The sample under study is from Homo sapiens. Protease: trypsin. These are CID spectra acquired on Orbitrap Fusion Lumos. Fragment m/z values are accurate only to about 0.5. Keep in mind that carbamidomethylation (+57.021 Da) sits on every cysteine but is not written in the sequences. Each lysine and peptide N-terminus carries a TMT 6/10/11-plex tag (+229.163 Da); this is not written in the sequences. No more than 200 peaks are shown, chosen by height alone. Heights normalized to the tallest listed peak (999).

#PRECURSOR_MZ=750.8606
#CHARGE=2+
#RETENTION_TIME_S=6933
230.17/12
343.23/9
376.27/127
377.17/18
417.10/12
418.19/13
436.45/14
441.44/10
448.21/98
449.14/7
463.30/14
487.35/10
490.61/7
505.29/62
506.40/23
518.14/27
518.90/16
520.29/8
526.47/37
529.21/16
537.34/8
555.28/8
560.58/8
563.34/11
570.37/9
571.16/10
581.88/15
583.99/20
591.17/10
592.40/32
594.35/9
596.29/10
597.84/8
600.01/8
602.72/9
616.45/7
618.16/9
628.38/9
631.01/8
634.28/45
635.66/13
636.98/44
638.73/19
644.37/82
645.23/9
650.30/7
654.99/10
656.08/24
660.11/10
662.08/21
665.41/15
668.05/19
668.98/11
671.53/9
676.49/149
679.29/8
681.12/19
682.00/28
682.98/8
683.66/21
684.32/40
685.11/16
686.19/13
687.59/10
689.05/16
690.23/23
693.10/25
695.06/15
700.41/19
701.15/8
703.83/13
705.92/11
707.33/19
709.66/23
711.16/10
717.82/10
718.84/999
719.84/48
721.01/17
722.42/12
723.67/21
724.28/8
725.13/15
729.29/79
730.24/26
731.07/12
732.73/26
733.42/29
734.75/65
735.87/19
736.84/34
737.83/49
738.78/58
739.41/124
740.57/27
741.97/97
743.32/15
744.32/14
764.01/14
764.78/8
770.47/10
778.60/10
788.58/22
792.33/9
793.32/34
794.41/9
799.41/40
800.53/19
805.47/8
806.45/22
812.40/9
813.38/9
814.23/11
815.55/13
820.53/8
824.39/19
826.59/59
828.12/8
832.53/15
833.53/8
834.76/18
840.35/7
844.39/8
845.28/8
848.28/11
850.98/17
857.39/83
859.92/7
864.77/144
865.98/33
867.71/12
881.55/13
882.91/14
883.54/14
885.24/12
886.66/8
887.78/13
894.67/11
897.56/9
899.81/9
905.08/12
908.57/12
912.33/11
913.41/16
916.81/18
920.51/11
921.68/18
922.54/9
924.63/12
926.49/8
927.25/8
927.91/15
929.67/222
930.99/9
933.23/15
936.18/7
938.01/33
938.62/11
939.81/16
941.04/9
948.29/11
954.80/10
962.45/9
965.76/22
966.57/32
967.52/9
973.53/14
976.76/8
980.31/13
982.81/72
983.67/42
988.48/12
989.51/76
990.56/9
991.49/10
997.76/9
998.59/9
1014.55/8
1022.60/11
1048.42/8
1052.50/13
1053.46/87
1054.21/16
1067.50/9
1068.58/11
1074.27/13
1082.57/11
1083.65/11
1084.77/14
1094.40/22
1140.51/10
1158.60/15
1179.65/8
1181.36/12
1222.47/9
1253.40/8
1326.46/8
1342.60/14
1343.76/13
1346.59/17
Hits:
1) LWDM[Oxidation]FDSWR (confidence 0.90)
Mods: oxidation on M4
Elemental formula: C67[13C]4H98N15[15N]O18S
Backbone bonds with an ion: 2 of 8
Protein match: Periodic tryptophan protein 2 homolog (PWP2, Q15269)
Species: Homo sapiens
Fragment ions: 448.21 y3+; 449.14 y3+ isotope; 644.37 b3+; 645.23 b3+ isotope; 741.97 p-H2O++; 857.39 y6+; 1053.46 b6+